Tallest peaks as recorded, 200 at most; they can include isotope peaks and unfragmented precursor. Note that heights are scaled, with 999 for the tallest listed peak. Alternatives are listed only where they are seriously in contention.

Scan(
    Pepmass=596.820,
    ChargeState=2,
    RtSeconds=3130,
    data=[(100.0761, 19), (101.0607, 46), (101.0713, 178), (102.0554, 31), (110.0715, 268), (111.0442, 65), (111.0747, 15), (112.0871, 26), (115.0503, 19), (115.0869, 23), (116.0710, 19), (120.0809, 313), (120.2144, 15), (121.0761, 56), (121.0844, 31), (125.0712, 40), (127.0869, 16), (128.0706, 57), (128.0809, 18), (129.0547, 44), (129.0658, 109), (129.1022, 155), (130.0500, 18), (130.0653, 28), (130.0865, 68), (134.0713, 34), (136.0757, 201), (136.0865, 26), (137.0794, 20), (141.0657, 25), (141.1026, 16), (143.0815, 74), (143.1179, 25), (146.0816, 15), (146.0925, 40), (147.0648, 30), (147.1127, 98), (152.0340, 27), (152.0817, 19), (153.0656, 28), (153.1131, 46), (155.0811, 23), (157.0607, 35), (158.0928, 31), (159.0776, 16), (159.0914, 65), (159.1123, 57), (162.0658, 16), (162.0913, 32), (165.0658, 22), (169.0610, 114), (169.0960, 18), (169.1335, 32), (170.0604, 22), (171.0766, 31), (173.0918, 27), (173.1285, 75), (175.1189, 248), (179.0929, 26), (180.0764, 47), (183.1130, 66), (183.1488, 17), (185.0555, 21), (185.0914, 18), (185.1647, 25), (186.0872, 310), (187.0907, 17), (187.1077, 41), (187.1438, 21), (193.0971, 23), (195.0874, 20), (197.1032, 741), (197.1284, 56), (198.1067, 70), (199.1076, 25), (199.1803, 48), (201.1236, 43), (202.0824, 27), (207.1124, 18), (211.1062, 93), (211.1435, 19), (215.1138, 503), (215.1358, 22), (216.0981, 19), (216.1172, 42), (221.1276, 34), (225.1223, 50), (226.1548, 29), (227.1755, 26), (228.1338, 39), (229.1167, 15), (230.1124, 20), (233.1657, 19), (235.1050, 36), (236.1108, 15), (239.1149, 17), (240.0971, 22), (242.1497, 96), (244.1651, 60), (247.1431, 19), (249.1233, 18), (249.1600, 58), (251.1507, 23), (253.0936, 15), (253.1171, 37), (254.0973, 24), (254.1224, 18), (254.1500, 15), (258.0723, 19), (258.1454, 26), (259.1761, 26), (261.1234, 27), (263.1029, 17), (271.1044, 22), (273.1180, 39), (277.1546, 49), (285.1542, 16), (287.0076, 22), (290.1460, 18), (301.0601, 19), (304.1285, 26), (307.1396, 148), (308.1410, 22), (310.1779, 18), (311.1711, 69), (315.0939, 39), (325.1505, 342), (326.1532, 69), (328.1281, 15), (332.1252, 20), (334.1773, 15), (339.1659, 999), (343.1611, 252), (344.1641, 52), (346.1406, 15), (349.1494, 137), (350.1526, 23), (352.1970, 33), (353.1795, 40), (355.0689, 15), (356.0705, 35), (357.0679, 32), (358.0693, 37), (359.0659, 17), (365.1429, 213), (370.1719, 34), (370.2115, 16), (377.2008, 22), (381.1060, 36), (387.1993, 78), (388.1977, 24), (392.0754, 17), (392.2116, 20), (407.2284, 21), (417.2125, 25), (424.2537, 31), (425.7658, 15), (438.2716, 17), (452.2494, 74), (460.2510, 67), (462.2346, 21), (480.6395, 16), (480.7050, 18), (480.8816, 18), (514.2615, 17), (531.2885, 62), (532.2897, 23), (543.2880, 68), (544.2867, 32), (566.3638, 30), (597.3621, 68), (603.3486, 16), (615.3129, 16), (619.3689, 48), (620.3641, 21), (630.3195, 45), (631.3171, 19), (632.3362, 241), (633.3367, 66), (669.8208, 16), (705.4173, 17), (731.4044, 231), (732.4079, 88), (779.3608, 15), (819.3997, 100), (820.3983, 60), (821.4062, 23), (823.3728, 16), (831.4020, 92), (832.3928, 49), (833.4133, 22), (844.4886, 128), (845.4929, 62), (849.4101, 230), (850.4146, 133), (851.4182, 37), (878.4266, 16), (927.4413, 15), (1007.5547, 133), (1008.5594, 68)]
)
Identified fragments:
186.09 b2
175.12 y1
632.34 y6
731.40 y7
136.08 Y immonium
101.07 Q immonium
349.15 b3
1007.55 y9
844.49 y8
169.06 b2-NH3
242.15 int AGL
732.41 y7+i
543.29 b5-H2O
1008.56 y9+i
460.25 y4
633.34 y6+i
531.29 y5
845.49 y8+i
273.12 y2-NH3
544.29 b5-H2O+i
158.09 a2
112.09 R-NH3 immonium
350.15 b3+i
532.29 y5+i
462.23 b4
230.11 int TAG
332.13 b3-NH3
137.08 Y immonium+i
290.15 y2
187.09 b2+i
514.26 y5-NH3
615.31 y6-NH3
Sequence: GQYLVTAGLDR [firm, 99%]
Formula: C52H85N15O17
Calculated monoisotopic mass: 1191.6248 Da
Explained intensity: 23%
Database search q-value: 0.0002
From protein: LD41718p (Dmel\CG2260, Q9W3K3)
Position in protein: 349-359

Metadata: Sample source (organism): Drosophila melanogaster. Proteolysis was carried out with trypsin. Precursors were fragmented using HCD; instrument: Q Exactive.